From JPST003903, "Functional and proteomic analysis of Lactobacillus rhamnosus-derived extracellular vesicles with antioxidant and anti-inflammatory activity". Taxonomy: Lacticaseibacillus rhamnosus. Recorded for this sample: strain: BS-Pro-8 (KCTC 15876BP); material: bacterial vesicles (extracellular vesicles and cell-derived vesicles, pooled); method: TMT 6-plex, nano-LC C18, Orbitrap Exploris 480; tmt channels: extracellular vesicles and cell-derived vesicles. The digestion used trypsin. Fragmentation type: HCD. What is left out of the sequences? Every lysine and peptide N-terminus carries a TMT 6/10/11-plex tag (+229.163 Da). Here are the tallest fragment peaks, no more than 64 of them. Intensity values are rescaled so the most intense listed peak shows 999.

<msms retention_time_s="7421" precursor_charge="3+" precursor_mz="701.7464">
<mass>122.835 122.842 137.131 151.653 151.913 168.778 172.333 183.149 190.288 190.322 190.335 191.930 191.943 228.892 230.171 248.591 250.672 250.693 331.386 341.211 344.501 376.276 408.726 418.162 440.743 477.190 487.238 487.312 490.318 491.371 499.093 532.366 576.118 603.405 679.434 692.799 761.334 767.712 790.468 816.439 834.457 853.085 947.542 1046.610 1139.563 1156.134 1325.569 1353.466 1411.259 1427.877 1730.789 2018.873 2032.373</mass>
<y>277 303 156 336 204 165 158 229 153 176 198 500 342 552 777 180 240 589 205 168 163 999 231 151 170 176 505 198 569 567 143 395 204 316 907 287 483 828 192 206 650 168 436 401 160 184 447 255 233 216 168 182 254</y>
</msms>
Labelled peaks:
- 230.17: whole tag
- 376.28: y(1)
- 487.31: b(3)
- 490.32: y(3)
- 603.41: y(4)
- 816.44: b(6)-H2O
- 834.46: b(6)
- 947.54: b(7)
- 1046.61: b(8)
First choice: SIGPYSLVTQQPLGGK
Probability: 90%
Modifications: only the fixed ones; Precursor error: +1.5 ppm; Share of listed intensity explained: 26%; Cleavages seen: 7 of 15; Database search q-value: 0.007; Protein match: DNA-directed RNA polymerase subunit beta (rpoB, A0AAQ2MYH5); Taxon: Lacticaseibacillus rhamnosus; Precursor neutral mass: 2102.217 Da; Residues the ladder does not order: S1-G3, P4-S6, T9-P12